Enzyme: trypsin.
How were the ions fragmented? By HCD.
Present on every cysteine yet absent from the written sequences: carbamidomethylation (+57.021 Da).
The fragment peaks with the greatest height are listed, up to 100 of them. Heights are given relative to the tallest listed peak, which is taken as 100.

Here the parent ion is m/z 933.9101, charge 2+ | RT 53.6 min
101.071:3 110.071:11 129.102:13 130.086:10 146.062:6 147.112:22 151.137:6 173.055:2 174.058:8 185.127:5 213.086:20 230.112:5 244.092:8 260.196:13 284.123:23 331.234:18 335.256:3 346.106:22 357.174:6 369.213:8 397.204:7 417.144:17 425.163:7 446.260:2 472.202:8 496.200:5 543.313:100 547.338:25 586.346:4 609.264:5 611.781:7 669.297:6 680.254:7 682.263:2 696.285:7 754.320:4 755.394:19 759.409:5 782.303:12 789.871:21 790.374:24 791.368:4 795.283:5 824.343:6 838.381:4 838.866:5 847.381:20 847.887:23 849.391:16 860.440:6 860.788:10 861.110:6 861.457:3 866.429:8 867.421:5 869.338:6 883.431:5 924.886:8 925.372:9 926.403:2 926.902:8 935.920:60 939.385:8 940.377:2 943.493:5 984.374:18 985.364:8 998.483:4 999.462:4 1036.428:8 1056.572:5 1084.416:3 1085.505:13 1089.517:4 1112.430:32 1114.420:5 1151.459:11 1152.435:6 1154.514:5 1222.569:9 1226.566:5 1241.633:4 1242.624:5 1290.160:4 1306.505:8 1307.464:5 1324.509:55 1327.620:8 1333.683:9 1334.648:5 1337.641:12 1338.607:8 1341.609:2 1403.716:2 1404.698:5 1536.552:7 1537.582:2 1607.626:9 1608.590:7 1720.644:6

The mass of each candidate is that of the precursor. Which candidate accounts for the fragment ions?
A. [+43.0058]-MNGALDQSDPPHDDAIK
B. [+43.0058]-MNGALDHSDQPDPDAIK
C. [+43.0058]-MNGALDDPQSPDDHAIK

(B)

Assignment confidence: fairly confident, 90%
Peak labels: 101.07 is immonium Q, 110.07 is immonium H, 129.10 is y1-H2O, 130.09 is y1-NH3, 147.11 is y1, 260.20 is y2, 284.12 is int(PDA), 331.23 is y3, 357.17 is int(GALD), 397.20 is int(PDAI), 425.16 is int(PDPD), 446.26 is y4, 496.20 is int(PDPDA), 543.31 is y5, 611.78 is y11 2+, 669.30 is y12 2+, 755.39 is y7, 789.87 is y15 2+, 790.37 is y15 2+ isotope, 838.38 is y16-NH3 2+, 866.43 is y8-NH3, 984.37 is b9, 998.48 is y9, 1085.51 is y10, 1112.43 is b10, 1222.57 is y11, 1306.51 is b12-H2O, 1324.51 is b12, 1607.63 is b15